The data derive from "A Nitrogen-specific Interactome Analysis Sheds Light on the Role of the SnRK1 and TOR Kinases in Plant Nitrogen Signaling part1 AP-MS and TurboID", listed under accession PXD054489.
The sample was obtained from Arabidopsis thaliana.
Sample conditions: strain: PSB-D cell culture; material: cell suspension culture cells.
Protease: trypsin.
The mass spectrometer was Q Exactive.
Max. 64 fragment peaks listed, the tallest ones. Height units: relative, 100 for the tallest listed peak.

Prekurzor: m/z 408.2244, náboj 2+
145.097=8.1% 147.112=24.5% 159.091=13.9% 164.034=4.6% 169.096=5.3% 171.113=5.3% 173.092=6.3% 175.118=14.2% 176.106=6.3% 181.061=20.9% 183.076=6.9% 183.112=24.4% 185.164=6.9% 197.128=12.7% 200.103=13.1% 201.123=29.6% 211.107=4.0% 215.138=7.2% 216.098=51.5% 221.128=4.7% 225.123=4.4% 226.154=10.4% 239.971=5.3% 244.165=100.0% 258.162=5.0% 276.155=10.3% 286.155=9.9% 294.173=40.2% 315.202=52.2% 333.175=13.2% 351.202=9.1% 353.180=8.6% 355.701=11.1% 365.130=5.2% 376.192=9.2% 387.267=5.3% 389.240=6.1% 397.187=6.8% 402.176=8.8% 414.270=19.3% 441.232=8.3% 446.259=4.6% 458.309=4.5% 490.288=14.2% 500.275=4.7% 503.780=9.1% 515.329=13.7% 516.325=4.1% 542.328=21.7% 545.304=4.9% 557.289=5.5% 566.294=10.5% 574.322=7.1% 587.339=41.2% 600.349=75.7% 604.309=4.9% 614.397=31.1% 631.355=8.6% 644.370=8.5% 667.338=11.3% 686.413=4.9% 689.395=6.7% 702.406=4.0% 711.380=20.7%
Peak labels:
y1 147.112
y2 244.165
y3 315.202
y4 414.270
y5 600.349
b2 216.098
b3 402.176
y2-H2O 226.154
y6-NH3 711.380
W immonium 159.091
Hits:
  SQWVAPK (prob. 98%)
PTMs: none
Molecular formula: C38H58N10O10
Monoisotopic mass: 814.4337 Da
Mass error: +0.6 ppm
Matched intensity: 40%
Cleavages seen: 5 of 6
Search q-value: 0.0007
Species: Arabidopsis thaliana
Neutral mass: 814.434 Da
Order taken from the database: S1-Q2